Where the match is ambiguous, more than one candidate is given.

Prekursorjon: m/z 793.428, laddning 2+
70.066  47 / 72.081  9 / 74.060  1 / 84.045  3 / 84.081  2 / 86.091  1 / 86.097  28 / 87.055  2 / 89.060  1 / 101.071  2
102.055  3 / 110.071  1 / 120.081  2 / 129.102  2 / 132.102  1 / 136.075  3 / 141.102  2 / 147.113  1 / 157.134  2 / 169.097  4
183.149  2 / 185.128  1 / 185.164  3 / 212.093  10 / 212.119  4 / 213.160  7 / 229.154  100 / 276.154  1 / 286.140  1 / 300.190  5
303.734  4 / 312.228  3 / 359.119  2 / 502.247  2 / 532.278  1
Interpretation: VLVFDGIDENALAPL
Confidence: low, 40%
Observed mass: 1584.841 Da
Fragment annotation:
mz,ion
70.07,imm. P
72.08,imm. V
84.05,imm. E-18
86.10,imm. L/I
87.06,imm. N
102.06,imm. E
120.08,imm. F
132.10,y1
141.10,int(AP-28)
157.13,int(AL-28)
169.10,int(AP)
185.13,int(AL)
185.16,a2
213.16,b2
229.15,y2
286.14,int(DGI)
300.19,y3
312.23,b3
359.12,int(DEN)

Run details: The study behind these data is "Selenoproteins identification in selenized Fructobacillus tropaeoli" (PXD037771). The sample derives from Fructobacillus tropaeoli. Recorded for this sample: strain: CRL 2034; material: cell-free extract; medium: MRSf; time: 24 h growth; extract: size-exclusion chromatography selenium peak fraction, trypsin digest. Digestion of the proteins employed trypsin. Data were collected with HCD fragmentation on Q Exactive HF.